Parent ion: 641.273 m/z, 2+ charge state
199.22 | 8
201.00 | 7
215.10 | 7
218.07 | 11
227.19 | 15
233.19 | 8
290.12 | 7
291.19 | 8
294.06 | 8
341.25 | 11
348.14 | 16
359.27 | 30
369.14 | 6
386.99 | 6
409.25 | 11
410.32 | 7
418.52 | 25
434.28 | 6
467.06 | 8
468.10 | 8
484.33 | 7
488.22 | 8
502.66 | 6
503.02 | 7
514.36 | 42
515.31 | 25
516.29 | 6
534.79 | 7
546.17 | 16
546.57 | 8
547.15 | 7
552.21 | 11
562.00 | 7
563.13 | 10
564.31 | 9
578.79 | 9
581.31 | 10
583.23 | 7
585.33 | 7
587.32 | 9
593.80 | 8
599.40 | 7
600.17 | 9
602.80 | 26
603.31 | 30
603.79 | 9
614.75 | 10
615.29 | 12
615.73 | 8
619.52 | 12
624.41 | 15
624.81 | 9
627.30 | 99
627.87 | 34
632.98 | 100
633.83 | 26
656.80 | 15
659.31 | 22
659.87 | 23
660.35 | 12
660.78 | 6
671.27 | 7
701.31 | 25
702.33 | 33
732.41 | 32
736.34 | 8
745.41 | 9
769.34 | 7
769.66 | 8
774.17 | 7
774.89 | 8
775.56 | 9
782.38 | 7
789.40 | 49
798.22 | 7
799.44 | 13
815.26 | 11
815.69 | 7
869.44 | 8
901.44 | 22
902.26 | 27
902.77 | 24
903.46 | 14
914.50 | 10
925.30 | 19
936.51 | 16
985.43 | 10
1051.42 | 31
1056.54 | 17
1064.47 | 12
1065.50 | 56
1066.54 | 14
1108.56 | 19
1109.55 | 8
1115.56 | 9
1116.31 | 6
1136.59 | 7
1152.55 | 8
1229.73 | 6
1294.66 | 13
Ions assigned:
mz,ion
218.07,b2
294.06,y2
409.25,y3
468.10,b4
563.13,b5-18
581.31,b5
701.31,y5
901.44,y7
1064.47,y8
Potential peptides:
1. GC(+57.02)YSLYEDFK, 0.90
PTMs: carbamidomethylation on C2
Elemental formula: C58H80N12O19S
Theoretical neutral mass: 1280.5383 Da
Share of listed intensity explained: 8%
Bonds covered: 6 of 9
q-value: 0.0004
Source protein: Uncharacterized protein (AB1Y20_002362, A0AB34JAW7)
Location: 61-70
Protein's organism: Prymnesium parvum

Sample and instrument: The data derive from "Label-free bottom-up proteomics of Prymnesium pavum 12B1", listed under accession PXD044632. Species: Prymnesium parvum. Recorded for this sample: strain: 12B1; material: lyophilized cell pellet; extract: tryptic peptides (urea/SDS lysate). The protein sample was treated with trypsin for digestion. These are CID spectra acquired on Orbitrap Fusion. Expect fragment mass errors of up to 0.5 m/z.